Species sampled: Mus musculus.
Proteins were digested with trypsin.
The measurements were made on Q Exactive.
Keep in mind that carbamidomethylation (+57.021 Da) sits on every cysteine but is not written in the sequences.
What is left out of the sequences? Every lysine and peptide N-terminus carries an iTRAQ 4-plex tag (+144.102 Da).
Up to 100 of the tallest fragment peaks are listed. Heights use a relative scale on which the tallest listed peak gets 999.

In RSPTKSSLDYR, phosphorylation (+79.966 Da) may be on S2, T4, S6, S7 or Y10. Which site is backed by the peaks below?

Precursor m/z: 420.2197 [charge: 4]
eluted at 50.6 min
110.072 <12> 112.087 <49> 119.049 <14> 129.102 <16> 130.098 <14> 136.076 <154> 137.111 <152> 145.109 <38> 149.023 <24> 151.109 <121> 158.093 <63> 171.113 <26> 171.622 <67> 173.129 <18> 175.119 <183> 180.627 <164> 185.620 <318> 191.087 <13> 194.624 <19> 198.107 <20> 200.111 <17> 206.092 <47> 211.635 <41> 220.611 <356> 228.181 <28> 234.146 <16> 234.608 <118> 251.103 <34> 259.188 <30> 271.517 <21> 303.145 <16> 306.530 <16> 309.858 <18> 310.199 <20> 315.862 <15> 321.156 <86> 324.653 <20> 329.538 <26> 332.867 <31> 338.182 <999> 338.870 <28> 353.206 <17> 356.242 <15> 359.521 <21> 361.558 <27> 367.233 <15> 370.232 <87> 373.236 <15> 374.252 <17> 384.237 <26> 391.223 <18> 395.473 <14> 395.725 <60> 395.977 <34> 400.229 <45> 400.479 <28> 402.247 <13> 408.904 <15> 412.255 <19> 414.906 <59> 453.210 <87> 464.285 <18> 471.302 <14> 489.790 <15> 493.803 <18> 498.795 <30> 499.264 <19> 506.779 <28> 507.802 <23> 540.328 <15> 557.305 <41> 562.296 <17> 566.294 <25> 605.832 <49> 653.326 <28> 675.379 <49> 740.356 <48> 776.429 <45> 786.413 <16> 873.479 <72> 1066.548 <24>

With the modification at S2, the peptide reads RS[Phospho]PTKSSLDYR. The evidence from b2 2+ at 234.608, y8 2+ at 557.305 and y9 2+ at 605.832 fits S2 and not T4. Looking at b2 2+ at 234.608, y9 2+ at 605.832 and y6 at 740.356, the match is with S2, not with S6. A modification at S2 accounts for b2 2+ at 234.608, y9 2+ at 605.832 and y6 at 740.356, whereas one at S7 does not.

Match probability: 0.99
Identified fragments:
175.119  y1
338.182  y2
453.210  y3
566.294  y4
653.326  y5
740.356  y6
506.779  y7 2+
557.305  y8 2+
605.832  y9 2+
151.109  b1 2+
234.608  b2 2+
158.093  y1-NH3
321.156  y2-NH3
370.232  b2-H3PO4
185.620  b2-H3PO4 2+
234.146  b3-H3PO4 2+
324.653  b4-H2O 2+
464.285  b6-H3PO4 2+
507.802  b7-H3PO4 2+
395.725  parent-H3PO4 4+
356.242  internal TK-H2O
374.252  internal TK
471.302  internal PTK
112.087  imm(R-NH3)
136.076  imm(Y)
145.109  tag ion
395.977  parent-H3PO4 4+ isotope